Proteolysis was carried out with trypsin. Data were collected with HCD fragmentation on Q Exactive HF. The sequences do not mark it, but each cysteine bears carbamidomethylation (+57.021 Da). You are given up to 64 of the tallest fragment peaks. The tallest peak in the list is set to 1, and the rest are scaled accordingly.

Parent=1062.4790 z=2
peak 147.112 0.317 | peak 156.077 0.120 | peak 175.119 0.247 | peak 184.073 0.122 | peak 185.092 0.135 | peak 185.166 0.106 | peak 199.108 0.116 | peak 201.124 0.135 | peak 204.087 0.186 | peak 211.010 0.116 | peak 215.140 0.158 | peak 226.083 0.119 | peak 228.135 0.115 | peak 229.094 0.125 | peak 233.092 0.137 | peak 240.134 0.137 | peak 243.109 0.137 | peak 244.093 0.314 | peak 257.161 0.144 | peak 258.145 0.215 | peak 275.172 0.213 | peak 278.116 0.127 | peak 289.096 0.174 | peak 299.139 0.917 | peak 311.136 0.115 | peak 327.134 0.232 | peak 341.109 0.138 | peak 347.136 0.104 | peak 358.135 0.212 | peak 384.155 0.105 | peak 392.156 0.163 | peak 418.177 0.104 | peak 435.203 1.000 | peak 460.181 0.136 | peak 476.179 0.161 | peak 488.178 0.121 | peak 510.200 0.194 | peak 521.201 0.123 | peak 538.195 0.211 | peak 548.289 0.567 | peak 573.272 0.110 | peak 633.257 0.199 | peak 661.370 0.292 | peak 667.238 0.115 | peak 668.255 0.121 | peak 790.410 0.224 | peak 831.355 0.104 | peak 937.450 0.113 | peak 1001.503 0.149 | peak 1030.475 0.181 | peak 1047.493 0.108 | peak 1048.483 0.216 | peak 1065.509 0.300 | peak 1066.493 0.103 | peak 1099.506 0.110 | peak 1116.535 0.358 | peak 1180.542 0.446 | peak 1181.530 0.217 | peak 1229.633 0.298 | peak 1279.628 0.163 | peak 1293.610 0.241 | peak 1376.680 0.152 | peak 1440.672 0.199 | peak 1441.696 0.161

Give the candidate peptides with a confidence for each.
YYGGNEFIDQM[Oxidation]ELLCQK
Probability correct: 99%

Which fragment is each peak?
- y1+, 147.112
- internal NE-H2O, 226.083
- internal GGN, 229.094
- internal NE, 244.093
- y2-H2O+, 257.161
- y2-NH3+, 258.145
- y2+, 275.172
- internal YGG, 278.116
- internal CQ, 289.096
- a2+, 299.139
- b2+, 327.134
- internal GGNE, 358.135
- b3+, 384.155
- internal YGGN, 392.156
- y3-NH3+, 418.177
- y3+, 435.203
- b5-NH3+, 538.195
- y4+, 548.289
- y5+, 661.370
- b6-NH3+, 667.238
- y6+, 790.410
- y7+, 937.450
- y8-CH4SO+, 1001.503
- precursor-CH4SO++, 1030.475
- y8-H2O+, 1047.493
- y8-NH3+, 1048.483
- y8+, 1065.509
- y9-CH4SO+, 1116.535
- y9+, 1180.542
- y10+, 1293.610
- y11-CH4SO+, 1376.680
- y11+, 1440.672

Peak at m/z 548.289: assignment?
m/z 548.289 corresponds to y4+, i.e. the last 4 residues (LCQK), charge 1+.

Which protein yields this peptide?
Serine hydroxymethyltransferase (mel-32, P50432, Caenorhabditis elegans), residues 108 to 124.